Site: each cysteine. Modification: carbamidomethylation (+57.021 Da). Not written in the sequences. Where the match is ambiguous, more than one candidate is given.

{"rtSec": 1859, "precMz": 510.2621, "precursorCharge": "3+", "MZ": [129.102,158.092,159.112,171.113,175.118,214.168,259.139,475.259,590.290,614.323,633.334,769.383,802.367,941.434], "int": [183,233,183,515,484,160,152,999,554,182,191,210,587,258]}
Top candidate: IGDSVVRPDDAQTR
Certainty: 0.90
Other contenders: -
Mods: none | Formula: C62H105N21O24 | Share of listed intensity explained: 77% | Cleavages seen: 5 of 13 | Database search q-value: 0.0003 | Protein match: Large ribosomal subunit protein uL30 (rpmD, A0A147F4V7) | Residues whose order the peaks leave open: I1-G2, D3-R7, P8-D9, A11-T13
Marked peaks:
m/z 175.118: y1
m/z 475.259: y4
m/z 590.290: y5
m/z 802.367: y7
m/z 171.113: b2
m/z 158.092: y1-17
m/z 259.139: y2-17
m/z 941.434: y8-17

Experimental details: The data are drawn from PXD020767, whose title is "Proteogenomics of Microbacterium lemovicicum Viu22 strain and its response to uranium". Organism(s): Microbacterium sp. LEw-1055. Recorded for this sample: strain: Viu22. The proteins had been digested by trypsin. Run on Q Exactive HF.